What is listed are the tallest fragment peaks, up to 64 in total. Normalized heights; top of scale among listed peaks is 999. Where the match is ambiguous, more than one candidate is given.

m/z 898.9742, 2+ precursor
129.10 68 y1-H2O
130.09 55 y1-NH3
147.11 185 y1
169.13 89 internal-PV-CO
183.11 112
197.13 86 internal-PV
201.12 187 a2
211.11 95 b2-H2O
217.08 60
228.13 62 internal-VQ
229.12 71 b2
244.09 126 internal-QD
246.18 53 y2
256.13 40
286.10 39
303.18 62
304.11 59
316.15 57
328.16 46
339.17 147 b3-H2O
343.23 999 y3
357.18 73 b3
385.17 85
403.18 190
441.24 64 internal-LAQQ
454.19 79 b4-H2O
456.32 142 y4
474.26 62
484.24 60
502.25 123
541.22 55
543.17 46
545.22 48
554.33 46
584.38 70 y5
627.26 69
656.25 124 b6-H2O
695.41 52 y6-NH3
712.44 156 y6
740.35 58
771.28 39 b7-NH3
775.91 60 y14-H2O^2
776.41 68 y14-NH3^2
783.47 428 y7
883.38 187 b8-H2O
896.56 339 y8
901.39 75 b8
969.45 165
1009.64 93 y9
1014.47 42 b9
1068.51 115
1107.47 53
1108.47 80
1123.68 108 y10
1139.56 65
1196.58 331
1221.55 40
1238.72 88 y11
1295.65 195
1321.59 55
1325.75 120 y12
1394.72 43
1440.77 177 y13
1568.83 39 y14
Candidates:
1. EVQDSDNLLAQQIPVK - confident, 99%
Formula: C77H129N21O28 | Mass error: +1.3 ppm | Share of listed intensity explained: 66% | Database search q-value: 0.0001 | Order taken from the database: E1-V2
Probably mixed in: VSSEVVGAVTQIDDYSK, 2+, precursor 898.95. Ions: 403.18 b4 | 502.25 b5 | 627.26 y5 | 740.35 y6 | 969.45 y8 | 1068.51 y9 | 1139.56 y10 | 1196.58 y11 | 1295.65 y12 | 1394.72 y13

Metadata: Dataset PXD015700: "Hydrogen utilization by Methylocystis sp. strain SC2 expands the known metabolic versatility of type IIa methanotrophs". Organism: Methylocystis hydrogenophila. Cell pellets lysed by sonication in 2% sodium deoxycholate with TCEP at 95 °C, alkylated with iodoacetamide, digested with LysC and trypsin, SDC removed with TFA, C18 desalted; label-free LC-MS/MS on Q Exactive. Sample conditions: strain: SC2; material: cells. Proteins were proteolysed with trypsin. Mass spectrometer: Q Exactive.